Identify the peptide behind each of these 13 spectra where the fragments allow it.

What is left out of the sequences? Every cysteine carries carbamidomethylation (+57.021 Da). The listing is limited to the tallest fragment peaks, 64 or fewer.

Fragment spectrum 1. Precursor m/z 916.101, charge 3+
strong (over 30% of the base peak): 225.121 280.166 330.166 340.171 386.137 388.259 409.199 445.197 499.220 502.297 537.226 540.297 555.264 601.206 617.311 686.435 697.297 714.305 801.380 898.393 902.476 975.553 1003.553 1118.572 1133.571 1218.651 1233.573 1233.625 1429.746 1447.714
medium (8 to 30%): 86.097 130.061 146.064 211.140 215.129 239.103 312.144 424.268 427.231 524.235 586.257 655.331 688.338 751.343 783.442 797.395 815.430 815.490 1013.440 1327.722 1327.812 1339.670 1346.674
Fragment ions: 388.259 y_3, 502.297 y_4, 1003.553 y_9, 1118.572 y_10, 1233.573 y_11, 617.311 y_11^2, 1346.674 y_12, 1447.714 y_13, 386.137 b_3, 499.220 b_4, 586.257 b_5, 697.297 b_6-18, 146.064 a_1, 330.166 internal LSE, 427.231 internal ALNQ, 540.297 internal PLSEL, 86.097 imm L/I
Candidate: [+42.0106]-MDPLSELQDDLTLDDTSEALNQLK 90%
Elemental formula: C115H188N28O47S; Explained intensity: 39%; From protein: Rho GTPase-activating protein 1 (ARHGAP1, Q07960)

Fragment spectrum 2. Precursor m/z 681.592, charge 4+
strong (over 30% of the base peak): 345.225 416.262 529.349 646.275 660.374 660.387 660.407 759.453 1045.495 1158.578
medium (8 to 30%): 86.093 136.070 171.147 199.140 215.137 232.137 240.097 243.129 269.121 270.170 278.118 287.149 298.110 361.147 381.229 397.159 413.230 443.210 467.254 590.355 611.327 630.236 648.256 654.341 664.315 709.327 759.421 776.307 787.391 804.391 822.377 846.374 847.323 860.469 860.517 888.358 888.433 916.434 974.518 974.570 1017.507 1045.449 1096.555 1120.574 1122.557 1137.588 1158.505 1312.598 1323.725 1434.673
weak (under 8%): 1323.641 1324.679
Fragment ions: 232.137 y_2, 345.225 y_3, 416.262 y_4, 529.349 y_5, 660.387 y_6, 759.453 y_7, 860.517 y_8, 1137.588 y_10, 787.391 b_8, 916.434 b_9, 1045.495 b_10, 1158.578 b_11, 1120.574 y_10-17, 467.254 b_5-18, 171.147 a_2
Candidate: VVAQSTNSEEIIEGEYNTVMLAIGR 99%
Elemental formula: C116H191N31O42S; Explained intensity: 37%; From protein: Thioredoxin reductase 1, cytoplasmic (TXNRD1, Q16881)

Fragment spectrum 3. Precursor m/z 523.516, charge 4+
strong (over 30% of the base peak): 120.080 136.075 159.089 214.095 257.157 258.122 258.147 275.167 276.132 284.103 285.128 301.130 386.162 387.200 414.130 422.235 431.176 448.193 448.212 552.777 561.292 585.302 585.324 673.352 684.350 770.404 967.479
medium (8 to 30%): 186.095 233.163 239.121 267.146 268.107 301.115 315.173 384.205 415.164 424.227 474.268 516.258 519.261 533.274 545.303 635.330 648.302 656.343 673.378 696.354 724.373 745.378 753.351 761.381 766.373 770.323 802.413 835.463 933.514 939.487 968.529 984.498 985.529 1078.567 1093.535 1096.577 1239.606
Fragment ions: 275.167 y_2, 422.235 y_3, 585.302 y_4, 984.498 y_8, 684.350 y_11^2, 301.130 b_2, 448.193 b_3, 561.292 b_4, 257.157 y_2-18, 258.147 y_2-17, 753.351 y_6-17, 967.479 y_8-17, 552.777 y_9-17^2, 284.103 b_2-17, 431.176 b_3-17, 745.378 b_12-17^2, 159.089 a_1, 519.261 precursor-17^4, 276.132 internal FQ, 120.080 imm F, 136.075 imm Y
Candidate: WNFIYVFHTLGQYFQK 99%
Elemental formula: C105H139N23O23; Explained intensity: 47%; From protein: Transmembrane glycoprotein NMB (GPNMB, Q14956)

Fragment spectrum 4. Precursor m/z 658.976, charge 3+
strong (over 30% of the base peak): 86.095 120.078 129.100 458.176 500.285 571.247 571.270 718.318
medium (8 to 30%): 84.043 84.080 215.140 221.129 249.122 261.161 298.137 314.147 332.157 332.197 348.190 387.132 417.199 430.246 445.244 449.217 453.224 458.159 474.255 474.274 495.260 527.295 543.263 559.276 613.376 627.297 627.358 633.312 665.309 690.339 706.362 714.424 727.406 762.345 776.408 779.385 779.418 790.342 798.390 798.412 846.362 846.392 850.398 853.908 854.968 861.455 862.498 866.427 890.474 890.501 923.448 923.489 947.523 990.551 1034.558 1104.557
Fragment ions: 348.190 y_4, 495.260 y_5, 779.418 y_9, 866.427 y_10, 923.448 y_11, 215.140 b_2, 453.224 y_11-18^2, 86.095 imm L/I, 120.078 imm F
Candidate: LTDEDFSPFGSGGGLFSGGK 90%
Elemental formula: C88H127N21O31; Explained intensity: 18%

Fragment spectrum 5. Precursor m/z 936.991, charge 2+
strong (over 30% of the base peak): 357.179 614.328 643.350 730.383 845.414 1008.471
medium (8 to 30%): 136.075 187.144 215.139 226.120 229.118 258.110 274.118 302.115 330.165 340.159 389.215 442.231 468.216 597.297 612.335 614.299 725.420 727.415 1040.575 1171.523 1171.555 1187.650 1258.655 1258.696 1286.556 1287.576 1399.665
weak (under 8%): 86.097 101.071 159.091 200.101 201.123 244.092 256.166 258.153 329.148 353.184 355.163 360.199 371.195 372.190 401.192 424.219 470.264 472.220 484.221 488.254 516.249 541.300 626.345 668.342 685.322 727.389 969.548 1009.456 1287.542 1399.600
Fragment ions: 389.215 y_3, 614.328 y_5, 727.415 y_6, 969.548 y_8, 1040.575 y_9, 1187.650 y_10, 1258.696 y_11, 215.139 b_2, 330.165 b_3, 516.249 b_4, 372.190 y_3-17, 597.297 b_5-18, 668.342 b_6-18, 187.144 a_2, 488.254 a_4, 472.220 internal DWVA, 86.097 imm L/I, 101.071 imm Q, 159.091 imm W
Candidate: TIDWVAFAEIIPQNQK 99%
Elemental formula: C87H133N21O25; Explained intensity: 31%; From protein: ATP synthase peripheral stalk subunit d, mitochondrial (ATP5PD, O75947)

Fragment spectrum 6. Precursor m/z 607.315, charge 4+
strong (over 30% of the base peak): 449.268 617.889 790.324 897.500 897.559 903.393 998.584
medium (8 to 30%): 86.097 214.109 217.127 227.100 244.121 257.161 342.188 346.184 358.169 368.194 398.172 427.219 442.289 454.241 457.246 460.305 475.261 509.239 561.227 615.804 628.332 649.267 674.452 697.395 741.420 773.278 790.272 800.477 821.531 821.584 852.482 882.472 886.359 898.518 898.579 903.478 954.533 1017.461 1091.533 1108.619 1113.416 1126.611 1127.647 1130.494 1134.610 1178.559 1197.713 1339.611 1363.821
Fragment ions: 800.477 y_7, 449.268 y_8^2, 998.584 y_9, 1130.494 b_11, 1108.619 y_11-18, 886.359 b_8-17, 1339.611 b_14-18, 561.227 internal PGENY, 86.097 imm L/I
Candidate: DPGENYNLLGGVAGATPEVLQALK 60%

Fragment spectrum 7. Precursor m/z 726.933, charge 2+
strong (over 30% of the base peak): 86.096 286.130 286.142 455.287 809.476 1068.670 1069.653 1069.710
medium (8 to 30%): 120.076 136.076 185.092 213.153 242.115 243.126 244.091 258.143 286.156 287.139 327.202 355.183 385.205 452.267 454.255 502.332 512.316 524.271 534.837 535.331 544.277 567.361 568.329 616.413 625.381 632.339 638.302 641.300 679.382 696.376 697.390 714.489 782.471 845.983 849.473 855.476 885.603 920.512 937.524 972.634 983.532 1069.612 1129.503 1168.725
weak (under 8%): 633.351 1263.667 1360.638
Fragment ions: 502.332 y_4, 714.489 y_6, 1068.670 y_10, 534.837 y_10^2, 286.142 b_3, 385.205 b_4, 258.143 a_3, 242.115 internal PSG, 455.287 internal IVLE, 86.096 imm L/I
Candidate: GDLVPSGIVLELLK 90%
Elemental formula: C67H117N15O20; Explained intensity: 29%; From protein: Adenylate kinase isoenzyme 5 (AK5, Q9Y6K8)

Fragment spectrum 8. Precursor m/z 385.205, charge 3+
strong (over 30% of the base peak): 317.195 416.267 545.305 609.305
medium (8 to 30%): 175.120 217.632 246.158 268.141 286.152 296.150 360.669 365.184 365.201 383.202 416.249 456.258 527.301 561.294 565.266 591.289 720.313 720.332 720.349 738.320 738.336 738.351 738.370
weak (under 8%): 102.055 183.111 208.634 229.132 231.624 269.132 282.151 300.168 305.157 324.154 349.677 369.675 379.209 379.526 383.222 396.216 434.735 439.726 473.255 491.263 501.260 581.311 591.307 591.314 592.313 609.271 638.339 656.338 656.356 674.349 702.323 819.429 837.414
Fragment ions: 175.120 y_1, 246.158 y_2, 317.195 y_3, 416.267 y_4, 208.634 y_4^2, 545.305 y_5, 674.349 y_6, 434.735 y_8^2, 286.152 b_2, 383.202 b_3, 609.305 b_5, 305.157 b_5^2, 738.336 b_6, 369.675 b_6^2, 837.414 b_7, 229.132 y_2-17, 300.168 y_3-17, 527.301 y_5-18, 656.338 y_6-18, 268.141 b_2-18, 231.624 b_4-18^2, 591.289 b_5-18, 296.150 b_5-18^2, 720.332 b_6-18, 360.669 b_6-18^2, 102.055 a_1, 379.526 precursor-17^3
Candidate: ERPPEEVAAR 99%
Elemental formula: C48H80N16O17; Explained intensity: 60%; From protein: MICOS complex subunit MIC60 (IMMT, Q16891)

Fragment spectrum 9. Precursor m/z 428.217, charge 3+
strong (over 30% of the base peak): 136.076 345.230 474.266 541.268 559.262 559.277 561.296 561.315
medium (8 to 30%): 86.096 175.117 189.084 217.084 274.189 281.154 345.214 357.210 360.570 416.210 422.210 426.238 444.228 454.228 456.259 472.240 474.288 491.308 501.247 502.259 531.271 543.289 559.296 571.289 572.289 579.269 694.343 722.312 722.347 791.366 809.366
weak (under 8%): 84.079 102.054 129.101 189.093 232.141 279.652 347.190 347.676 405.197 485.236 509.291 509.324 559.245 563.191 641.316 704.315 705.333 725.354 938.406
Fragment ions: 175.117 y_1, 274.189 y_2, 345.230 y_3, 474.266 y_4, 561.296 y_5, 281.154 y_5^2, 357.210 b_3, 472.240 b_4, 559.277 b_5, 722.347 b_6, 809.366 b_7, 938.406 b_8, 456.259 y_4-18, 543.289 y_5-18, 454.228 b_4-18, 541.268 b_5-18, 704.315 b_6-18, 791.366 b_7-18, 694.343 a_6, 422.210 precursor-18^3, 217.084 internal SE, 86.096 imm L/I, 102.054 imm E, 136.076 imm Y
Candidate: KLDDSYSEAVR 99%
Elemental formula: C54H87N15O21; Explained intensity: 62%; From protein: Kinectin (KTN1, Q86UP2)

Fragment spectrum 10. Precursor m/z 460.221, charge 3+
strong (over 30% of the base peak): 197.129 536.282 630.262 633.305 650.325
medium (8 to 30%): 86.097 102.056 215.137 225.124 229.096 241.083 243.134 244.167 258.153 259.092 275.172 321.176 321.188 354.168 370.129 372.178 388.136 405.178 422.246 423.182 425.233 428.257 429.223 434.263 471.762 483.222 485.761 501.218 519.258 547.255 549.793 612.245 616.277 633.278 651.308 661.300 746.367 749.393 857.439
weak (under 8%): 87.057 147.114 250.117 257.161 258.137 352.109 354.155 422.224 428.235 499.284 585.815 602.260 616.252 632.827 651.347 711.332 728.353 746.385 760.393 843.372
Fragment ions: 147.114 y_1, 275.172 y_2, 422.246 y_3, 536.282 y_4, 650.325 y_5, 749.393 y_6, 243.134 b_2, 372.178 b_3, 501.218 b_4, 630.262 b_5, 843.372 b_7, 257.161 y_2-18, 519.258 y_4-17, 633.305 y_5-17, 225.124 b_2-18, 354.168 b_3-18, 612.245 b_5-18, 102.056 a_1, 215.137 a_2, 241.083 internal EE-18, 259.092 internal EE, 388.136 internal EEE, 86.097 imm L/I, 87.057 imm N
Candidate: ELEEEVNNFQK 99%
Elemental formula: C59H91N15O23; Explained intensity: 52%; From protein: Septin-11 (SEPTIN11, Q9NVA2)

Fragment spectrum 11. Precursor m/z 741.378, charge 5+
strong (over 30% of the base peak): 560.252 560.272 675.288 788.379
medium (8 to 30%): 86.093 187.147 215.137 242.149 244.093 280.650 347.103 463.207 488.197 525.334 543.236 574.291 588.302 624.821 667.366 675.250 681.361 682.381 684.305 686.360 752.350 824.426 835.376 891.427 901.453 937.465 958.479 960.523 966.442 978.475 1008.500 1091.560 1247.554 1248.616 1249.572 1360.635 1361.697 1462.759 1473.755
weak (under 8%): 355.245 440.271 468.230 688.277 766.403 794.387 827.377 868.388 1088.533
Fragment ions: 463.207 y_3, 560.252 y_4, 675.288 y_5, 788.379 y_6, 901.453 y_7, 958.479 y_8, 1247.554 y_10, 1360.635 y_11, 215.137 b_2, 1462.759 b_13, 543.236 y_4-17, 766.403 b_7-17, 187.147 a_2, 242.149 internal AGL, 244.093 internal GDA, 347.103 internal CEG, 682.381 internal PTLQEL
Candidate: TLPTLQELHLSDNLLGDAGLQLLCEGLLDPQCR 90%
Elemental formula: C159H264N44O53S2; Explained intensity: 46%; From protein: Ribonuclease inhibitor (RNH1, P13489)

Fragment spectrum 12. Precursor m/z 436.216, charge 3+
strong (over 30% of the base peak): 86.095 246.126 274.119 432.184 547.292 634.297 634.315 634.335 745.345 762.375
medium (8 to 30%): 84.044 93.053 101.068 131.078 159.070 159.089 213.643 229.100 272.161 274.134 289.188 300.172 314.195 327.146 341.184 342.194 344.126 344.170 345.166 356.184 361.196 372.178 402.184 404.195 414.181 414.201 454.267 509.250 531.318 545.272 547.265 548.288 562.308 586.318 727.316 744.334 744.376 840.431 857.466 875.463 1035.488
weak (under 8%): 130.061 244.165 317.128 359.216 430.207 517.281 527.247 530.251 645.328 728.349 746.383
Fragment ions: 361.196 y_2, 634.315 y_4, 762.375 y_5, 875.463 y_6, 1035.488 y_7, 272.161 b_3, 432.184 b_4, 545.272 b_5, 344.170 y_2-17, 530.251 y_3-17, 745.345 y_5-17, 414.181 b_4-18, 244.165 a_3, 404.195 a_4, 517.281 a_5, 430.207 precursor-18^3, 246.126 internal SW-28, 274.119 internal SW, 402.184 internal CIQ, 84.044 imm Q-17, 86.095 imm L/I, 159.089 imm W
Candidate: SAICIQSWWR 99%
Elemental formula: C59H87N17O15S; Explained intensity: 50%; From protein: Unconventional myosin-Ic (MYO1C, O00159)

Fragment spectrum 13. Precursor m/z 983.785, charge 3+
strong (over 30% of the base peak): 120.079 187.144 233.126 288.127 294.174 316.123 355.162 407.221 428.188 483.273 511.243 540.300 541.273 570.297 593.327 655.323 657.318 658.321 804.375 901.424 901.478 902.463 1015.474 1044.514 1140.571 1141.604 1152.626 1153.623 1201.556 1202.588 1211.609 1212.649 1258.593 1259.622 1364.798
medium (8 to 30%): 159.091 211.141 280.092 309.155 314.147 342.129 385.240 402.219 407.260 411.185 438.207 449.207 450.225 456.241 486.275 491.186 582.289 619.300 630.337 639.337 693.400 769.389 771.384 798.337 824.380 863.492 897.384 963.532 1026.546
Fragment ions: 407.221 y_3, 570.297 y_4, 657.318 y_5, 804.375 y_6, 901.424 y_7, 1015.474 y_8, 1201.556 y_9, 316.123 b_2, 798.337 b_8, 897.384 b_9, 1258.593 b_12, 288.127 a_2, 120.079 imm F, 159.091 imm W
Candidate: EWAPGAEGVFLTGDFNGWNPFSYPYK 90%
Elemental formula: C142H185N31O39; Explained intensity: 28%; From protein: 1,4-alpha-glucan-branching enzyme (GBE1, Q04446)

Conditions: The origin of the sample is Homo sapiens. enzyme=trypsin. Data acquired on TripleTOF 5600.